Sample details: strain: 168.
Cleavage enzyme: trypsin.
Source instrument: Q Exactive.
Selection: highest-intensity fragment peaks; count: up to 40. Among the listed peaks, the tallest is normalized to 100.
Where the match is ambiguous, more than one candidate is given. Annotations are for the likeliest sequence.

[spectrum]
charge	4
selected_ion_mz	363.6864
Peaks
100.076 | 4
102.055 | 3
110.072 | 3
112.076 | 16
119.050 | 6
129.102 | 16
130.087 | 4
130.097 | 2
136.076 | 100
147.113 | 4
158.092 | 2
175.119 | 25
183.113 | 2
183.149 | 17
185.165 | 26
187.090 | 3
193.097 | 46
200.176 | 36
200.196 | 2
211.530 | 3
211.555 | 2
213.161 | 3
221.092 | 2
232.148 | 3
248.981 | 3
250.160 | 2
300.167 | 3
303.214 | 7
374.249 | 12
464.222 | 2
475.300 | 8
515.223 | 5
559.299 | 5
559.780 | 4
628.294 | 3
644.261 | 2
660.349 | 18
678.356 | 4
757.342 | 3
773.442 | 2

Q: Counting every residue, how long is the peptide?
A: 12 residues long.

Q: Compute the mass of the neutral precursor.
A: M = (m/z − 1.00728) × 4 = 1450.716 Da.

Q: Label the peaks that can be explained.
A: [(175.119, "y1"), (303.214, "y2"), (374.249, "y3"), (475.300, "y4"), (559.780, "y9^2"), (221.092, "b2"), (158.092, "y1-NH3"), (193.097, "a2"), (515.223, "internal-NRED"), (102.055, "imm E"), (136.076, "imm Y")]

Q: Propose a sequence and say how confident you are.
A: GYLNREDETAKR
Assignment confidence: near certain